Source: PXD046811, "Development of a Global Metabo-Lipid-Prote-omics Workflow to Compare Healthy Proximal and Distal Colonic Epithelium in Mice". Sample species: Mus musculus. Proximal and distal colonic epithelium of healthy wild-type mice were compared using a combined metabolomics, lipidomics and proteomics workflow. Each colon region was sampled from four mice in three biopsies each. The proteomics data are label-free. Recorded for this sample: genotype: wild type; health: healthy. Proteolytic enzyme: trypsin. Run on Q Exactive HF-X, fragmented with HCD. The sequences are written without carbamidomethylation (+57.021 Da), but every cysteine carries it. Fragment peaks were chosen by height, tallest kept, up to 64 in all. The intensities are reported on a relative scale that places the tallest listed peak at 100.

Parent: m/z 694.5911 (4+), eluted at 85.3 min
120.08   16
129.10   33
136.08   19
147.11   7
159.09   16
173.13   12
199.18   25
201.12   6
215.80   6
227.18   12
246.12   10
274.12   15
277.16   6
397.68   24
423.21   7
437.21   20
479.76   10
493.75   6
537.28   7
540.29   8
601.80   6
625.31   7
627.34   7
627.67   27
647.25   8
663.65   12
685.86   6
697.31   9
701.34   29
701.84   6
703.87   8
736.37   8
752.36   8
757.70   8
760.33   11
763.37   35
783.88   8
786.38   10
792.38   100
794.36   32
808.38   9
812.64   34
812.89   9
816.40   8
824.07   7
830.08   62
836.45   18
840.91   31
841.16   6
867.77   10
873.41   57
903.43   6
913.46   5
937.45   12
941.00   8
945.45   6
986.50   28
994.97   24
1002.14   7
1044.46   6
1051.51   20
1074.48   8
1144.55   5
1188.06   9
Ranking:
  KLLCTGDDFGKVHLFSYPCSQFR (very likely, 90%)
PTMs: only the fixed ones | Elemental formula: C125H187N33O35S2 | Mass error: +1.6 ppm | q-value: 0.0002 | Source protein: Echinoderm microtubule-associated protein-like 1 (Eml1, Q05BC3) | Location: 751-773 | Species: Mus musculus
Labelled peaks:
794.36	y6
397.68	y6++
136.08	imm Y
120.08	imm F
697.31	y5
736.37	b13++
537.28	y4
903.43	b8
1044.46	y8